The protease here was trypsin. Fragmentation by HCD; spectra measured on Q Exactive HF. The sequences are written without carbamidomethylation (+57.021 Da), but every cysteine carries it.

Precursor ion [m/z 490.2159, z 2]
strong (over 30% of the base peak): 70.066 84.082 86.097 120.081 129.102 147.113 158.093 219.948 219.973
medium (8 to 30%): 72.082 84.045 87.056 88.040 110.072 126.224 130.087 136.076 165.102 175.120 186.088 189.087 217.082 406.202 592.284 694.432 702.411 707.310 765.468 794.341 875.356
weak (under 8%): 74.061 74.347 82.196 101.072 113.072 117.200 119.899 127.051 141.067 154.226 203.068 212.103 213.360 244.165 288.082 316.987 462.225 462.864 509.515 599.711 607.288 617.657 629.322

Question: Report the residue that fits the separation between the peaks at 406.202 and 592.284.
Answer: The gap is 186.082, which matches tryptophan (W), residue mass 186.079.

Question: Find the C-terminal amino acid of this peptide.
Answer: Arginine (R).

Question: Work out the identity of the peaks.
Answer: 87.056 a1+, 88.040 imm(D), 158.093 a2+, 175.120 y1+, 186.088 b2+, 406.202 y4+, 592.284 y5+, 707.310 y6+, 794.341 y7+

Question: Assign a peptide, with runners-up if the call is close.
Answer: NASDWGSSR, 0.99

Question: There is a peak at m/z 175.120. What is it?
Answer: m/z 175.120 represents y1+, namely the last residue (R), charge 1+.

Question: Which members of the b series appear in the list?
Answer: b2.

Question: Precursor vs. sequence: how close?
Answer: Since the calculated m/z is 490.2150, the error works out to +1.8 ppm.

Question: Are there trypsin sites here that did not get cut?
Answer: Count: 0.